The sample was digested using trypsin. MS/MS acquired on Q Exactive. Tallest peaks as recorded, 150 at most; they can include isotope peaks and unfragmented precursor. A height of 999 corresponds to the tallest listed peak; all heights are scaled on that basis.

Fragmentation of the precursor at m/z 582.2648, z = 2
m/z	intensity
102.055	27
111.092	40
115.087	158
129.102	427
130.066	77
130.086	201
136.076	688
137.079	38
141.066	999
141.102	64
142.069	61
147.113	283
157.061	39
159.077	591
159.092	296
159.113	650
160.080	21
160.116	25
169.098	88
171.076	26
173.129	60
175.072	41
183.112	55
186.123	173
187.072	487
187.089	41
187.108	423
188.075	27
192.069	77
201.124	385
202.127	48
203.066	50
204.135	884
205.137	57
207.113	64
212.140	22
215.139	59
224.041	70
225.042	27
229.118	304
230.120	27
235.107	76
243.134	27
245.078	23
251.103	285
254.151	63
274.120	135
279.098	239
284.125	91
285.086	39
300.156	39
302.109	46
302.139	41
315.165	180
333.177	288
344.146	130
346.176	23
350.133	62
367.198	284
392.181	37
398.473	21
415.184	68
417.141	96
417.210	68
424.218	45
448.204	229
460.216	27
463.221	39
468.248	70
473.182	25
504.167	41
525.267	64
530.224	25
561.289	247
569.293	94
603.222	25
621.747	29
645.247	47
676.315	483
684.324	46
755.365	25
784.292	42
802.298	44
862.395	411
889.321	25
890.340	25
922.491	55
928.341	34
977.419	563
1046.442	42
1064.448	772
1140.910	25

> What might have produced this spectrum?
VSDWDLDEGK 99%

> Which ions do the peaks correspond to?
102.06	imm(E)
129.10	y1-H2O
130.09	y1-NH3
147.11	y1
159.08	int EG-CO
159.09	imm(W)
159.11	a2
160.08	int EG-CO 13C
160.12	a2 13C
169.10	b2-H2O
175.07	int SD-CO
186.12	y2-H2O
187.07	int EG
187.11	b2
188.08	int EG 13C
201.12	int DL-CO
202.13	int DL-CO 13C
203.07	int SD
204.14	y2
205.14	y2 13C
229.12	int DL
230.12	int DL 13C
245.08	int DE
284.13	b3-H2O
315.17	y3-H2O
333.18	y3
344.15	int DLD
415.18	int LDEG
417.14	int DWD
448.20	y4
530.22	int DWDL
561.29	y5
676.32	y6
862.40	y7
977.42	y8
1046.44	y9-H2O
1064.45	y9

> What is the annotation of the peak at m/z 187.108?
The annotation at m/z 187.108 is b2, which stands for the first 2 residues (VS), charge 1+.

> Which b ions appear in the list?
b2.

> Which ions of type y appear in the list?
y1, y2, y3, y4, y5, y6, y7, y8 and y9.

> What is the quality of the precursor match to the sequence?
Theoretical m/z 582.2644; mass error +0.7 ppm.